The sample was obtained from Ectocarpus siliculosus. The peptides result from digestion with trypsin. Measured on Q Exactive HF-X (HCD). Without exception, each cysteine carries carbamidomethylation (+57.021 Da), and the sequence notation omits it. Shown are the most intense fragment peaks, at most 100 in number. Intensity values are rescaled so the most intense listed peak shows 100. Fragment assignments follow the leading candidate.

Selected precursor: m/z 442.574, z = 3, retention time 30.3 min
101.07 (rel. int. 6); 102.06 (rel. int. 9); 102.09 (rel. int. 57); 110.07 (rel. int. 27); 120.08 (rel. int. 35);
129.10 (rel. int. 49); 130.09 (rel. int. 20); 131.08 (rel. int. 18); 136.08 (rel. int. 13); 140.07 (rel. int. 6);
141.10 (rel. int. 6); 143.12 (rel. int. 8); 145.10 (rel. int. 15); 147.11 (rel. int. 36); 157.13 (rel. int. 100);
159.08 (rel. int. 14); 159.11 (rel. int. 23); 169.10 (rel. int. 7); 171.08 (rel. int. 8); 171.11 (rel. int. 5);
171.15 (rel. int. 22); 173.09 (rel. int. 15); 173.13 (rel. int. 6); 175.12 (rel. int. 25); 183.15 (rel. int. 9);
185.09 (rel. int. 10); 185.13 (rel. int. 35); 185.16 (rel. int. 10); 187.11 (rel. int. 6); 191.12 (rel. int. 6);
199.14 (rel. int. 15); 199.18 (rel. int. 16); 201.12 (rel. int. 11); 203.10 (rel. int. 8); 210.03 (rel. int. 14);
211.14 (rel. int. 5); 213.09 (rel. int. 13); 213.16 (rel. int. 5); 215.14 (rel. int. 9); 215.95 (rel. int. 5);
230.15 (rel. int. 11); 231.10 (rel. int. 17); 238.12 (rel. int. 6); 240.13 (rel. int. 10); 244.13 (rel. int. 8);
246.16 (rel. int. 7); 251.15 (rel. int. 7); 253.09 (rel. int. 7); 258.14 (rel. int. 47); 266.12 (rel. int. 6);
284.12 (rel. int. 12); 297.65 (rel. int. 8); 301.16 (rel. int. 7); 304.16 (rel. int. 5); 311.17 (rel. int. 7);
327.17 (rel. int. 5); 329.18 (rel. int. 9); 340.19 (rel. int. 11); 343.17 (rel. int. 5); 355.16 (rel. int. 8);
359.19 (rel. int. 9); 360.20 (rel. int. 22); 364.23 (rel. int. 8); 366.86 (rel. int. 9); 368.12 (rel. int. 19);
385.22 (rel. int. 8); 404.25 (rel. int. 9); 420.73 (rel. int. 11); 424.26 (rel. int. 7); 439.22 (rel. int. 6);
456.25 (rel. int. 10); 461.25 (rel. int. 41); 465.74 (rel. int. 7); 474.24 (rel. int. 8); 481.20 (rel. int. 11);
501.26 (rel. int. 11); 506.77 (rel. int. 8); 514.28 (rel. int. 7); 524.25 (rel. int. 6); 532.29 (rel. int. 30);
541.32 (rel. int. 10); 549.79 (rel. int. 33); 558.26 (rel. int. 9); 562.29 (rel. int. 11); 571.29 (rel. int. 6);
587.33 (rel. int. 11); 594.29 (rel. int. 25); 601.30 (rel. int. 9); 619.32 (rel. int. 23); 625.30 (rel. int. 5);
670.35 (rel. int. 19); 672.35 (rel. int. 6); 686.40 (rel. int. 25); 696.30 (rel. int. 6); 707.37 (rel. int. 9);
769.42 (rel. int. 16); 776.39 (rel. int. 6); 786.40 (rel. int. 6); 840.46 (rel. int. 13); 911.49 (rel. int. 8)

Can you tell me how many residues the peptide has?
A total of 13 residues.

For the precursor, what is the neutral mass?
Neutral mass: 1324.700 Da; formula: (m/z − 1.00728) × 3.

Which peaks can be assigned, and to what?
147.11: y1+ +K, 159.11: y3++ +AV, 404.25: y4+ +S, 670.35: y6+ +EH, 769.42: y7+ +V, 385.22: y7++, 840.46: y8+ +A, 420.73: y8++, 911.49: y9+ +A, 456.25: y9++, 506.77: y10++ +T, 571.29: y11++ +E, 185.13: b2+ +AL, 129.10: y1-H2O+, 130.09: y1-NH3+, 327.17: y6-NH3++, 562.29: y11-H2O++, 157.13: a2+, 240.13: int. SAV-H2O, 244.13: int. TAA, 258.14: int. SAV, 102.06: Imm-E, 110.07: Imm-H

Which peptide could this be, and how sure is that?
ALETAAVEHSAVK - firm, 99%

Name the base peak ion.
The peak at m/z 157.13 is the ion a2+, which here means the first 2 residues (AL), charge 1+, minus CO.

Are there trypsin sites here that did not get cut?
Count: 0.

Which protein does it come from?
PDZ domain-containing protein (Esi_0486_0010, D8LNJ5), residues 443 to 455.

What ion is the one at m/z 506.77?
The ion at m/z 506.77 is y10++, corresponding to the last 10 residues (TAAVEHSAVK), charge 2+.